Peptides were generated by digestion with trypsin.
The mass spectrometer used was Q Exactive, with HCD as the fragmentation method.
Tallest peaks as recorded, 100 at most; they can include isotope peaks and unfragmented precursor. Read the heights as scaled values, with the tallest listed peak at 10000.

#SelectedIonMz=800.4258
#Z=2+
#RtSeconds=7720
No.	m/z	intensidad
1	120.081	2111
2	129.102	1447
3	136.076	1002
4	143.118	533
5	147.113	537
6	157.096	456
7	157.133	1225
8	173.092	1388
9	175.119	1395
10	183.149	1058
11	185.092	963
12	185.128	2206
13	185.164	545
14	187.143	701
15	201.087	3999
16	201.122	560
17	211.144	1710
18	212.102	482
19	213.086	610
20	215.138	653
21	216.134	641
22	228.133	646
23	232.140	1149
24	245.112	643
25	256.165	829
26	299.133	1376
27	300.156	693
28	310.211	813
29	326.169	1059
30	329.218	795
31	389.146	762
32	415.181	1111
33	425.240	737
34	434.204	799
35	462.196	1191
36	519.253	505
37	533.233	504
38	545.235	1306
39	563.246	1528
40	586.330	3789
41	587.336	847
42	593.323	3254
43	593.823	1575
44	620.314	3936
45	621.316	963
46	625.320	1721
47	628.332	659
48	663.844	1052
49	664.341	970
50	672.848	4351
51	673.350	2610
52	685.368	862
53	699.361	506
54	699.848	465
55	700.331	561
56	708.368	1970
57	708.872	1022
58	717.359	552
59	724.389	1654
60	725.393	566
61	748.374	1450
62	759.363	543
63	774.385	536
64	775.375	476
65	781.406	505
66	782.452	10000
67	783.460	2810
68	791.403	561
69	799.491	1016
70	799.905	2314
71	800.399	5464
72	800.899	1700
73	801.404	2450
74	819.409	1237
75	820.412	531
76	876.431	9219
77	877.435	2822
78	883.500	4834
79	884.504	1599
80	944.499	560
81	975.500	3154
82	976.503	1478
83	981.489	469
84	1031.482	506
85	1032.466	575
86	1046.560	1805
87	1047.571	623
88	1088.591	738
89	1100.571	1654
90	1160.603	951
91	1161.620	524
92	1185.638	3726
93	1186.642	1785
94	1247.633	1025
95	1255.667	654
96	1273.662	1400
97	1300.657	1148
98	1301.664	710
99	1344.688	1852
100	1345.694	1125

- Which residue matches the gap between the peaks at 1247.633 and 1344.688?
  The difference is 97.055, which corresponds to proline (P), residue mass 97.053.

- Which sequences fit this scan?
  1) ALAPSNYTPVPSAVGR - 99%

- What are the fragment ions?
  175.119  y1+
232.140  y2+
586.330  y6+
782.452  y8+
883.500  y9+
1046.560  y10+
1160.603  y11+
1247.633  y12+
1344.688  y13+
672.848  y13++
708.368  y14++
185.128  b2+
256.165  b3+
717.359  b7+
663.844  y13-H2O++
699.361  y14-H2O++
699.848  y14-NH3++
700.331  b7-NH3+
157.133  a2+
228.133  int AVG
299.133  int PSN
462.196  int PSNY
563.246  int PSNYT
136.076  imm Y
587.336  y6+ 13C
664.341  y13-H2O++ 13C
673.350  y13++ 13C
708.872  y14++ 13C
783.460  y8+ 13C
884.504  y9+ 13C
1047.571  y10+ 13C
1345.694  y13+ 13C

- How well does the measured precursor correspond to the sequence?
  From the calculated m/z, 800.4281, an error of -2.9 ppm follows.

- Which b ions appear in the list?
  b2, b3 and b7.

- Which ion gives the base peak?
  The identity of the m/z 782.452 peak is y8+: the last 8 residues (PVPSAVGR), charge 1+.

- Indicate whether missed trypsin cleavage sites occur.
  No, none.